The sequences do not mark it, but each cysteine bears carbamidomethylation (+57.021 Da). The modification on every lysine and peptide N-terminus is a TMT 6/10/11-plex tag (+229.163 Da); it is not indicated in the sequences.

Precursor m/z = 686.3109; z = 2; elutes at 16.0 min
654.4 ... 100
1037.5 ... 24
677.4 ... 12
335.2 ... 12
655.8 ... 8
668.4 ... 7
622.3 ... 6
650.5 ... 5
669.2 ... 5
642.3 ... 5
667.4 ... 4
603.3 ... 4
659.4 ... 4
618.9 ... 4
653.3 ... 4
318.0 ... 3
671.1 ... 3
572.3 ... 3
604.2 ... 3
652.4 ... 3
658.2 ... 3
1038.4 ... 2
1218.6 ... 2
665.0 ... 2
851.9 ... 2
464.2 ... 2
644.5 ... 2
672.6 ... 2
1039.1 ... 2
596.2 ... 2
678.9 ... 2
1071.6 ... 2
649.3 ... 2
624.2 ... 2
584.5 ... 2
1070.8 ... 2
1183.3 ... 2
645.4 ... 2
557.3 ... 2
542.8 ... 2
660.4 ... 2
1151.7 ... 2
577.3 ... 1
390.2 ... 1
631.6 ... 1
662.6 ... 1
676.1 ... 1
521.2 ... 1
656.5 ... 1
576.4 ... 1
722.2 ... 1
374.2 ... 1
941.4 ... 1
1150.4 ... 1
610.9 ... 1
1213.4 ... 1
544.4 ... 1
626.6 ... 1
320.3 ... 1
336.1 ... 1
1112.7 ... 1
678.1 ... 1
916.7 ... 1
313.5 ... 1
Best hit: AYGEGSGADCR
Confidence in the match: secure
PTMs: only the fixed ones
Elemental formula: C52[13C]4H87N16[15N]O21S
Theoretical neutral mass: 1370.6088 Da
Precursor error: -1.1 ppm
Intensity explained: 23%
Bond coverage: 4 of 10
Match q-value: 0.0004
Taxon: Homo sapiens
Annotated peaks: 335.2 y2, 1071.6 y10, 464.2 b2, 650.5 b4, 1037.5 b9, 622.3 a4, 677.4 prec-18^2, 1038.4 b9 M+1

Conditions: Sample from Homo sapiens. Experimental condition: fraction: 5. Proteins were cut into peptides with trypsin. The fragmentation method was CID, and the measurements were made on Orbitrap Fusion Lumos. Fragment tolerance: 0.5 m/z.